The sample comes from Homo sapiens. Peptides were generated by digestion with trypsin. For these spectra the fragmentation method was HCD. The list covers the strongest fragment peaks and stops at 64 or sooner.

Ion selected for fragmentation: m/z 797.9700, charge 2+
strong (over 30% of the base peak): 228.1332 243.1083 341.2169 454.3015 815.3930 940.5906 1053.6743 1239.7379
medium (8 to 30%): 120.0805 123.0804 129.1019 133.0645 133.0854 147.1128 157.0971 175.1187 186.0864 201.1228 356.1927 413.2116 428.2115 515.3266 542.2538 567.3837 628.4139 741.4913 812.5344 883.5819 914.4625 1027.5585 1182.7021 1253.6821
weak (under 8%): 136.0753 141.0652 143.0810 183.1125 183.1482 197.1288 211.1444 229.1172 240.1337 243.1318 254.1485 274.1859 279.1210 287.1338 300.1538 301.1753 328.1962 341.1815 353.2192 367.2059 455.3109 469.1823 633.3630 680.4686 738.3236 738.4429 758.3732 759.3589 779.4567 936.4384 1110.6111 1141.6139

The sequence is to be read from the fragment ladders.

The precursor has m/z 797.9700 and charge 2+, which gives a neutral mass of 1593.925 Da.

For the y series, read from the C-terminus and start from water plus a proton (19.018):
y1 175.1187: +156.1009 = R
y2 274.1859: +99.0672 = V
y4 515.3266: +241.1407 = a gap consistent with L/I + Q
y5 628.4139: +113.0873 = L/I
y6 741.4913: +113.0774 = L/I
y7 812.5344: +71.0431 = A
y8 883.5819: +71.0475 = A
y9 940.5906: +57.0087 = G
y10 1053.6743: +113.0837 = L/I
y11 1182.7021: +129.0278 = E
y12 1239.7379: +57.0358 = G
How far from the last y ion to MH+? 355.19 = residues left unassigned

From the N-terminus, the b series, with one proton (1.007) as its origin:
b2 186.0864: +185.0791 = a gap consistent with A + N, or G + Q
b3 243.1083: +57.0219 = G
b4 356.1927: +113.0844 = L/I
b5 413.2116: +57.0189 = G
b6 542.2538: +129.0422 = E

Partial sequence: (185.0791 Da)GLGELGAALL(241.1407 Da)VR. Any L could be I.

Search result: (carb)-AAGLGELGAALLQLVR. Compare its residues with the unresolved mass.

Gap 185.0791 -> (carb)-AA (185.080)
Gap 241.1407 -> QL (241.143)
The peptide's calculated mass is 1593.920 Da.

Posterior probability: 90%
Identified fragments: y1 +R at 175.1187, y2 +V at 274.1859, y4 +QL at 515.3266, y5 +L at 628.4139, y6 +L at 741.4913, y7 +A at 812.5344, y8 +A at 883.5819, y9 +G at 940.5906, y10 +L at 1053.6743, y11 +E at 1182.7021, y12 +G at 1239.7379, b2 +(carb)-AA at 186.0864, b3 +G at 243.1083, b4 +L at 356.1927, b5 +G at 413.2116, b6 +E at 542.2538, a4 at 328.1962, int(AA) at 143.0810, int(GLG) at 228.1332, int(EL) at 243.1318, int(LGE) at 300.1538, int(QLV) at 341.2169, int(LQLV) at 454.3015